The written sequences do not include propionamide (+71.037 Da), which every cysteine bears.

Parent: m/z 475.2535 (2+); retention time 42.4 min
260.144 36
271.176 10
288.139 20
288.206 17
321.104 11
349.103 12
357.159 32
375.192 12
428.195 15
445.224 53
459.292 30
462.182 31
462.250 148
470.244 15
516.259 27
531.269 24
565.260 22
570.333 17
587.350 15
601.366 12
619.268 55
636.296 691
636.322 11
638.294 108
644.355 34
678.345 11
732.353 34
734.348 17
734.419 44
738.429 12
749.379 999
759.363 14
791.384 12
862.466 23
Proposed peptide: SILCCLR - 0.99
PTMs: only the fixed ones
Precursor error: +4.2 ppm
Matched intensity: 83%
Bond coverage: 5 of 6
Order taken from the database: L6-R7
Fragment ions:
y2 288.21
y3 462.25
y4 636.30
y5 749.38
y5 2+ 375.19
y6 862.47
y2-NH3 271.18
y3-NH3 445.22
y4-NH3 619.27
y5-NH3 732.35
b4-H2O 470.24
internal LC-CO 260.14
internal LC 288.14
internal CC-CO 321.10
internal CC 349.10
internal LCC 462.18

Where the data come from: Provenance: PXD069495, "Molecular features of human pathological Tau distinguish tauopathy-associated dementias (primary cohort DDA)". The sample was sourced from Homo sapiens. Recorded for this sample: material: cerebral cortex; clinical group: chronic traumatic encephalopathy; extract: sarkosyl-insoluble fraction. Protein digestion was performed with trypsin. Measurements were performed with timsTOF Pro as the instrument.